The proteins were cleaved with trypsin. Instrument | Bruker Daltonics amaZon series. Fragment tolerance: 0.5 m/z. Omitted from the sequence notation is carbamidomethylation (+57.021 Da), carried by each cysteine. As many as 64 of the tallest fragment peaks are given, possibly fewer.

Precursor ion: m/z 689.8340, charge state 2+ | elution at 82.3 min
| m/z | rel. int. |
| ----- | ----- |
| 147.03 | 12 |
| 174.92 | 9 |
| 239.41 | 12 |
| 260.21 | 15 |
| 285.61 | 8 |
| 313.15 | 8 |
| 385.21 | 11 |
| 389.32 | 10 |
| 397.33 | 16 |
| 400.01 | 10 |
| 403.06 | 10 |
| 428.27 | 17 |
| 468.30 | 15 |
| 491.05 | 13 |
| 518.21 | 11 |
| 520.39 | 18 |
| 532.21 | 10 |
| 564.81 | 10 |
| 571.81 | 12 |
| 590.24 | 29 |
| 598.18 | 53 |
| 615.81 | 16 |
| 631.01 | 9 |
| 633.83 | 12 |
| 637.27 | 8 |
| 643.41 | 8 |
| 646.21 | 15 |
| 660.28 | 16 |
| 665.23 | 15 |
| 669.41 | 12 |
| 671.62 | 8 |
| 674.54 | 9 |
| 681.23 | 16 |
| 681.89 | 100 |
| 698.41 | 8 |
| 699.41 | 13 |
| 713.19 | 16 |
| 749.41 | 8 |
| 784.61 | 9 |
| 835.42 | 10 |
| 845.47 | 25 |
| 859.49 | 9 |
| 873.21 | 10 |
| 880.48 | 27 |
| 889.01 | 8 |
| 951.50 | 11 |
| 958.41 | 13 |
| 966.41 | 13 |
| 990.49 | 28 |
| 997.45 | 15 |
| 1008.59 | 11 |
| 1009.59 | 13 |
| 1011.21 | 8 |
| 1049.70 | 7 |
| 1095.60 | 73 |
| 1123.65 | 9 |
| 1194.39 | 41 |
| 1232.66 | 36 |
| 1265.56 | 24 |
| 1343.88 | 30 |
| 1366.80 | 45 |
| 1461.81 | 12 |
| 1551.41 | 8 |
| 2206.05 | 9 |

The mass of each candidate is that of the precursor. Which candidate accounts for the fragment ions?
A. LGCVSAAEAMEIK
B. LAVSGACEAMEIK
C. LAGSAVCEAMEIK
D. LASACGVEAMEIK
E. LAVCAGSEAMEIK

Answer: B
Totals of matched b and y ions: 8 for A, 15 for B, 12 for C, 10 for D and 13 for E.

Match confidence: 0.99
Assignments:
- 1095.60: y10
- 598.18: y11^2
- 1194.39: y11
- 1232.66: b12
- 990.49: b10
- 880.48: y7
- 1265.56: y12
- 520.39: y4
- 428.27: b5
- 260.21: y2
- 147.03: y1
- 1008.59: y9
- 951.50: y8
- 389.32: y3
- 859.49: b9